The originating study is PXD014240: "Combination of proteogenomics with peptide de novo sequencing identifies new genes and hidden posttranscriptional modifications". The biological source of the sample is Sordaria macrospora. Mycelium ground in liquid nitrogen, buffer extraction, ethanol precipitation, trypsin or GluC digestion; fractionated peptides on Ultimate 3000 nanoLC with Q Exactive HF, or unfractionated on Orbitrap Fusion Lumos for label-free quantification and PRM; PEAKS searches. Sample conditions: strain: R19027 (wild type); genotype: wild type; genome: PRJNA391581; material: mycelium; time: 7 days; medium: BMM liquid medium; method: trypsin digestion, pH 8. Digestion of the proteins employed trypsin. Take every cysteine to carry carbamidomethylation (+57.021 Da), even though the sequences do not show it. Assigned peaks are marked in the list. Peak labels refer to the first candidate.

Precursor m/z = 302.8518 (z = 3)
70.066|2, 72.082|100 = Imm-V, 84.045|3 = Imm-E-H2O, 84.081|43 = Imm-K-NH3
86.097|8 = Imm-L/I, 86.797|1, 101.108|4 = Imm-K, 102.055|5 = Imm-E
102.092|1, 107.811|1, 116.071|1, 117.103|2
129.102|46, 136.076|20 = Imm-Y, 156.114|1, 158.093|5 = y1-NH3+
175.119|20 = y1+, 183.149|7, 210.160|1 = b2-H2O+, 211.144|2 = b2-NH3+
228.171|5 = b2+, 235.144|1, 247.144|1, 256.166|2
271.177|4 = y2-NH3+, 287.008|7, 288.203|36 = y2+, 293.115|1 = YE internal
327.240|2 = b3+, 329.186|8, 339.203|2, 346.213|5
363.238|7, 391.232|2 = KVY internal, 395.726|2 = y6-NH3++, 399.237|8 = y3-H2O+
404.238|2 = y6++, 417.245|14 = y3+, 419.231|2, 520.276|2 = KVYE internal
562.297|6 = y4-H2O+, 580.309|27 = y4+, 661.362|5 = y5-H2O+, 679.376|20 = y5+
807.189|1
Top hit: VKVYELR (secure)
Chemical formula: C42H71N11O11
Calculated monoisotopic mass: 905.5335 Da
Precursor mass error: +0.1 ppm
Source protein: Serine/threonine-protein phosphatase 4 regulatory subunit 3-like central domain-containing protein (SMACR_00966, A0A8S8ZWP2)
Protein positions: 16-22
Organism: Sordaria macrospora